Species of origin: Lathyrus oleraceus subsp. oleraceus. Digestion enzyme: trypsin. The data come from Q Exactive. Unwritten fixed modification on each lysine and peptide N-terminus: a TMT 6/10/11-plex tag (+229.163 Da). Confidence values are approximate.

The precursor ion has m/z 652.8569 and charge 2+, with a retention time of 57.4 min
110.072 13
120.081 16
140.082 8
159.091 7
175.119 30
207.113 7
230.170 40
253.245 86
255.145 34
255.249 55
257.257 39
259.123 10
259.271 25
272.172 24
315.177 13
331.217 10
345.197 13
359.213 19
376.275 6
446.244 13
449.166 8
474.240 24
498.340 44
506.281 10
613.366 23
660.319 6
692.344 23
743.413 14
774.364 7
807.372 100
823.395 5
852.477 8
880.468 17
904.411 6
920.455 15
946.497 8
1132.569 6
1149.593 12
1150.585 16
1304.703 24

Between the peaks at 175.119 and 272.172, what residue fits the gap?
Observed 97.053, residue mass 97.053, matched to proline (P).

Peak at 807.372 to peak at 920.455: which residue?
Peak-to-peak difference 113.083; matches leucine or isoleucine (L/I), residue mass 113.084.

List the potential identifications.
1) EFADDILPR [very high]

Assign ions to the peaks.
| m/z | ion |
|---|---|
| 807.37 | b5 |
| 498.34 | y4 |
| 230.17 | cleaved tag |
| 255.15 | y2-NH3 |
| 175.12 | y1 |
| 272.17 | y2 |
| 1304.70 | prec |
| 692.34 | b4 |
| 613.37 | y5 |
| 359.21 | b1 |
| 120.08 | imm(F) |
| 920.46 | b6 |
| 331.22 | a1 |
| 506.28 | b2 |
| 449.17 | int FADD |
| 946.50 | y8 |

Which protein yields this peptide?
1,4-alpha-glucan-branching enzyme 1, chloroplastic/amyloplastic (KIW84_050322, A0A9D4WIV8, Pisum sativum), residues 284 to 292; number of other genes with the same peptide: 1.

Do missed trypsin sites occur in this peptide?
None present.